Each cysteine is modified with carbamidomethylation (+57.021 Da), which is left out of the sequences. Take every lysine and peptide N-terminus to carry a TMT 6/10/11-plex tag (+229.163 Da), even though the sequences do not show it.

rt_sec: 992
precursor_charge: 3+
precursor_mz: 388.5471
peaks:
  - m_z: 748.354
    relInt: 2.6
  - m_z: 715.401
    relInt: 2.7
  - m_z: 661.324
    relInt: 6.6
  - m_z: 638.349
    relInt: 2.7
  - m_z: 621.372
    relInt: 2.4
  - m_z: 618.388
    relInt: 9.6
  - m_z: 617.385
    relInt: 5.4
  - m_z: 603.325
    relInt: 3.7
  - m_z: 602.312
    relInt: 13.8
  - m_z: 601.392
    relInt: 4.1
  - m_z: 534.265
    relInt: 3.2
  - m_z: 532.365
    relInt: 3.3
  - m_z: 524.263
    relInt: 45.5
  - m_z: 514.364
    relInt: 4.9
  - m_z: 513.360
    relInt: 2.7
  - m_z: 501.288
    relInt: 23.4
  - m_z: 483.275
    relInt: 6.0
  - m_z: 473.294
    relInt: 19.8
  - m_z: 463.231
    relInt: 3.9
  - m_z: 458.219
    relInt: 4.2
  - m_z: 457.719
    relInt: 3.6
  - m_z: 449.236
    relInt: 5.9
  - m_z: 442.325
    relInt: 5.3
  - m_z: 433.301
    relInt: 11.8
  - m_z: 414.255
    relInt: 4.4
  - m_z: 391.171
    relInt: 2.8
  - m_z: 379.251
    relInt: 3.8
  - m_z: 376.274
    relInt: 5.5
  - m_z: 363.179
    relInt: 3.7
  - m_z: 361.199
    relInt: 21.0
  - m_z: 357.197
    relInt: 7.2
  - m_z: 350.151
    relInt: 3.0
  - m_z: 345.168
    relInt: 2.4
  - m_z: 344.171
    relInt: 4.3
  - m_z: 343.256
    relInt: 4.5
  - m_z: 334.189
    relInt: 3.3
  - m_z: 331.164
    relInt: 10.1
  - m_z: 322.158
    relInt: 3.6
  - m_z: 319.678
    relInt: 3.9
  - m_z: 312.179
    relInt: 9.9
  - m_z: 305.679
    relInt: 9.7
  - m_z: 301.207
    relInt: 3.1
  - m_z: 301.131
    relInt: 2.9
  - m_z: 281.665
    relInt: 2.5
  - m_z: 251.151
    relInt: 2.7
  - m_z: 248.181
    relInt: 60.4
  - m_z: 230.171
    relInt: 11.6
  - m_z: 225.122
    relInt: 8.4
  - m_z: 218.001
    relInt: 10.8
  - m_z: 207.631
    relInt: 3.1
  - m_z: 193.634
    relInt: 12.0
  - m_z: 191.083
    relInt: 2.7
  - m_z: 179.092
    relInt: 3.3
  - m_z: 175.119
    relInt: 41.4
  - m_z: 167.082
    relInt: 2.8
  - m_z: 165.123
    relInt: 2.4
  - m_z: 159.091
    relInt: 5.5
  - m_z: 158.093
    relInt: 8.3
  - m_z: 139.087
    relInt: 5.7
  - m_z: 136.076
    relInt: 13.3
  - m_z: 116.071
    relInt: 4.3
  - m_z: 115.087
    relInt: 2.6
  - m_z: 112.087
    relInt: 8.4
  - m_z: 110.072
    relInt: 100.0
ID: AWDLHHR
Confidence: very likely
Elemental formula: C50[13C]4H79N16[15N]O12
Theoretical neutral mass: 1162.6199 Da
Error: -0.3 ppm
Intensity explained: 36%
Backbone bonds with an ion: 5 of 6
Protein's organism: Rattus norvegicus
Observed mass: 1162.619 Da
Labelled peaks:
imm H	110.072
imm R-17	112.087
y1-17	158.093
imm W	159.091
y1	175.119
y3^2	225.122
whole tag	230.171
y4^2	281.665
b1	301.207
y2	312.179
y3	449.236
b3	602.312
b4	715.401

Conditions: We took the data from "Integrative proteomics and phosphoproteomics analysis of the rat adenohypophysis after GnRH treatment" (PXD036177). Origin (species): Rattus norvegicus. Sample details: material: adenohypophysis; multiplexed conditions: negative control and GnRH (gonadorelin) treated. The digesting enzyme was trypsin. Which instrument and fragmentation? Q Exactive HF and HCD.